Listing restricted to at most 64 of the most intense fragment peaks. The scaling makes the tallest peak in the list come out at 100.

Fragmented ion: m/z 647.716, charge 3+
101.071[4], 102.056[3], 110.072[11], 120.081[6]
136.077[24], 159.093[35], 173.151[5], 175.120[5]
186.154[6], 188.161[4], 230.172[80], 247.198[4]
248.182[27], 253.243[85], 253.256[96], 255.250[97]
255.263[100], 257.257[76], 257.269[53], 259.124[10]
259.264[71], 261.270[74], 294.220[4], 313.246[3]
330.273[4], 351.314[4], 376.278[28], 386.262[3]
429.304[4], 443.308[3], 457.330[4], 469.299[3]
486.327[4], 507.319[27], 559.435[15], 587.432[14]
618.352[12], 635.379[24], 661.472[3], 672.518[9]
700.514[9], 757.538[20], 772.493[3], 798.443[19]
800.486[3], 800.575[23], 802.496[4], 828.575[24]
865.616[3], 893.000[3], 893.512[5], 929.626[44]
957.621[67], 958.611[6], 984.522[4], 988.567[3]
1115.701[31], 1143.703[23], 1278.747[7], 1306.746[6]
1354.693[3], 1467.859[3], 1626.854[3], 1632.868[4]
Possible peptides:
1) [+229.1629]-K[+229.1629]LGAEWYQMK[+229.1629] (0.99)
PTMs: a TMT 6/10/11-plex tag on the N-terminus, a TMT 6/10/11-plex tag on K1 and a TMT 6/10/11-plex tag on K10; Elemental formula: C82[13C]12H148N17[15N]3O21S; Theoretical neutral mass: 1940.1162 Da; Share of listed intensity explained: 40%; Protein: Anoctamin (MGAL_10B083711, A0A8B6EG45); Order not fixed by the main ion series: none
Peak labels: 101.071 = imm Q | 102.056 = imm E | 136.077 = imm Y | 159.093 = imm W | 230.172 = tag ion | 294.220 = b1++ | 376.278 = y1 | 507.319 = y2 | 559.435 = a1 | 587.432 = b1 | 618.352 = y3-NH3 | 635.379 = y3 | 672.518 = a2 | 700.514 = b2 | 757.538 = b3 | 798.443 = y4 | 800.575 = a4 | 828.575 = b4 | 929.626 = a5 | 957.621 = b5 | 984.522 = y5 | 1115.701 = a6 | 1143.703 = b6

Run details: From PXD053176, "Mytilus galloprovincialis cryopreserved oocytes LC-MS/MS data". The sample was prepared from Mytilus galloprovincialis. Sample conditions: material: oocytes; multiplexed conditions: seawater control, DMSO 1.5 M, ethylene glycol 1.5 M, each cryoprotectant with flash freezing or monitored slow freezing; fraction: 8. The peptides come from proteins digested with trypsin. Data acquired on LTQ Orbitrap Elite.